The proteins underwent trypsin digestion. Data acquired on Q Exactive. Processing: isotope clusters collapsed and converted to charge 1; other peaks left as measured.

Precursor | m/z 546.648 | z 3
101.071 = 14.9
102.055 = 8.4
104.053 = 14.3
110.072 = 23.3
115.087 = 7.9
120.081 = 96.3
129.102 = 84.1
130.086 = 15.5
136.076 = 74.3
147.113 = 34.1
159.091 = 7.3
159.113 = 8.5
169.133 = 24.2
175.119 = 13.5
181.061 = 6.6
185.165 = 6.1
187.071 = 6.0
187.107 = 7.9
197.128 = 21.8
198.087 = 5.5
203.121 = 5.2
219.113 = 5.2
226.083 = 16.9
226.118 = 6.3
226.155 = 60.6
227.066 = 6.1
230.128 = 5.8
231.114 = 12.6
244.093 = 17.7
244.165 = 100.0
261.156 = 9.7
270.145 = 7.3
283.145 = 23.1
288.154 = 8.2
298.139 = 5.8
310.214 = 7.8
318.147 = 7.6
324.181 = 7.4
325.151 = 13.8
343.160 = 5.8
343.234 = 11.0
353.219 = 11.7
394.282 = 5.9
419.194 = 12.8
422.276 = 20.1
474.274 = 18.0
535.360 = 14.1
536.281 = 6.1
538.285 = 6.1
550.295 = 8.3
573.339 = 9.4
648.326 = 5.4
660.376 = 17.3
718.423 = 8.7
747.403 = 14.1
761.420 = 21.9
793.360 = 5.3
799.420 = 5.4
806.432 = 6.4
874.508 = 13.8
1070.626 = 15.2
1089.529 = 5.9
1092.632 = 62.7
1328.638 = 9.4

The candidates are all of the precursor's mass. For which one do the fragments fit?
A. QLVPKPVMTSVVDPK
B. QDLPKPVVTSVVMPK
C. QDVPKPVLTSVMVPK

Best fit: C
How many b and y ions match? 2 for A, 7 for B and 11 for C.

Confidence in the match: very strong, 99%
Fragment matches: 244.165 -> y2, 129.102 -> y1-H2O, 226.155 -> y2-H2O, 147.113 -> y1, 761.420 -> y7, 422.276 -> int VPKP, 474.274 -> y4, 244.093 -> b2, 660.376 -> y6, 226.083 -> b2-H2O, 130.086 -> y1-NH3, 1070.626 -> y10, 101.071 -> a1, 104.053 -> imm M, 535.360 -> int PKPVL, 747.403 -> b7-NH3, 325.151 -> b3-H2O, 874.508 -> y8, 419.194 -> int TSVM, 343.234 -> y3, 573.339 -> y5, 550.295 -> b5-H2O, 288.154 -> int TSV, 310.214 -> int PVL, 318.147 -> int SVM, 324.181 -> b6-H2O^2+, 270.145 -> int TSV-H2O, 227.066 -> b2-NH3, 343.160 -> b3, 648.326 -> b6-NH3